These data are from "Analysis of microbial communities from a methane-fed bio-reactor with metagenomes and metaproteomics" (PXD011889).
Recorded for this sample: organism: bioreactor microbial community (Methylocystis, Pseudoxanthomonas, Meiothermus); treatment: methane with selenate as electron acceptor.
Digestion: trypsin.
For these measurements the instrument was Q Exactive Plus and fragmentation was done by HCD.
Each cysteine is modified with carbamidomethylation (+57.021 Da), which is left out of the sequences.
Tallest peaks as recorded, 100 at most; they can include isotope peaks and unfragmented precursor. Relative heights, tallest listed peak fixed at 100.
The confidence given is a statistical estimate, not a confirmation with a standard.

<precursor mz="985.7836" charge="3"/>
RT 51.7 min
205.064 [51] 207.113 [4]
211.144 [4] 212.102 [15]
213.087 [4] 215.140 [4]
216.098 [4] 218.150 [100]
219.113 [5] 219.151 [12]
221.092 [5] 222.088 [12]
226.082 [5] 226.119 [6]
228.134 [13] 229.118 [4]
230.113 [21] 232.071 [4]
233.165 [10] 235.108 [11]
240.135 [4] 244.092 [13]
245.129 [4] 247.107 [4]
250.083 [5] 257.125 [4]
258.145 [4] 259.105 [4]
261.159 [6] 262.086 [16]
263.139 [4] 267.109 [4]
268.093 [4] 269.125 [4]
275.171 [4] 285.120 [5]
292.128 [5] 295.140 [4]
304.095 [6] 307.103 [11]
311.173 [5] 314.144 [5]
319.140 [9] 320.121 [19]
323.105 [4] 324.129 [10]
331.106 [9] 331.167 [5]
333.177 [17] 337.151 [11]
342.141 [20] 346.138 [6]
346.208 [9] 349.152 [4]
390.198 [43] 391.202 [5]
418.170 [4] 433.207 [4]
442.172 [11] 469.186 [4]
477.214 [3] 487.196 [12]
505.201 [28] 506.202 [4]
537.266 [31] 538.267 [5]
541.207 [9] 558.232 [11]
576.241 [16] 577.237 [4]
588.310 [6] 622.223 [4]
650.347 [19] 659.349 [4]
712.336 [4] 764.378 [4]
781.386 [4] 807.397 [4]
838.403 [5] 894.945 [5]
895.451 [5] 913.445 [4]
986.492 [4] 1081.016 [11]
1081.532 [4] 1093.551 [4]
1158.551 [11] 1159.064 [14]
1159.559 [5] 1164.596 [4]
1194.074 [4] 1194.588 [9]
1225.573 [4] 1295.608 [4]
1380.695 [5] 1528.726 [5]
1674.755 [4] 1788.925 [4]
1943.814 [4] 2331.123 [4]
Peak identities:
| m/z | ion |
|---|---|
| 218.15 | y2 |
| 333.18 | y3 |
| 390.20 | y4 |
| 537.27 | y5 |
| 650.35 | y6 |
| 781.39 | y7 |
| 1380.70 | y12 |
| 764.38 | y13²⁺ |
| 1158.55 | y20²⁺ |
| 1194.07 | y21²⁺ |
| 205.06 | b2 |
| 262.09 | b3 |
| 1295.61 | y23-NH3²⁺ |
| 285.12 | b4-CH4SO |
| 331.11 | b4-H2O |
| 342.14 | b5-CH4SO |
| 505.20 | b6-CH4SO |
| 576.24 | b7-CH4SO |
| 622.22 | b7-H2O |
| 228.13 | internal AGV |
| 244.09 | internal GDA |
| 292.13 | internal GYA |
| 320.12 | internal FGD |
| 349.15 | internal GYAG |
| 433.21 | internal LFGD |
| 219.15 | y2+i |
| 391.20 | y4+i |
| 506.20 | b6-CH4SO+i |
| 538.27 | y5+i |
Potential peptides:
#1 GM[+15.9949]GSGYAGVENELFFRPNTMMLFGDAK | probable, 90%
Mods: oxidation on M2
Precursor mass error: -3.8 ppm
Explained intensity: 52%
Order taken from the database: G1-M2, S4-Y6, G8-F14, R16-M20, A26-K27